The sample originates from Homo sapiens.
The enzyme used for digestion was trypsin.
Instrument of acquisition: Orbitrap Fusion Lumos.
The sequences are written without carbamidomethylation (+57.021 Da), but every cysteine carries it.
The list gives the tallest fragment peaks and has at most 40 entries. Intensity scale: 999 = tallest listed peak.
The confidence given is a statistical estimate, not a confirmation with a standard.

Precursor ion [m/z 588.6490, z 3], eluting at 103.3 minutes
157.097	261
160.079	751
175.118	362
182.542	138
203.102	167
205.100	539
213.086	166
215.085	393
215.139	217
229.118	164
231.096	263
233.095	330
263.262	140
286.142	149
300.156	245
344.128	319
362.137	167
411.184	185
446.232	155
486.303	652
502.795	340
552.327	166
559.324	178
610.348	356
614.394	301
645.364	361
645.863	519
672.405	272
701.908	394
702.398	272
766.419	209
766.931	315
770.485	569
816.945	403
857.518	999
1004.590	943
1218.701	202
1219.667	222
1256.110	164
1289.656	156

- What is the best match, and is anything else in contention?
  MTELADVFSGVKPLTR (prob. 0.99)

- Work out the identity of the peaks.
  857.52 y8 | 1004.59 y9 | 486.30 y4 | 770.49 y7 | 205.10 a2 | 645.86 y12++ isotope | 816.95 y15++ | 701.91 y13++ | 215.09 b2-H2O | 175.12 y1 | 645.36 y12++ | 502.80 y9++ | 233.10 b2 | 344.13 b3-H2O | 614.39 y5 | 231.10 int. TE | 157.10 int. GV | 300.16 int. LAD | 215.14 int. LT | 766.42 y14++ | 362.14 b3 | 203.10 int. TE-CO | 552.33 y10++ | 213.09 int. TE-H2O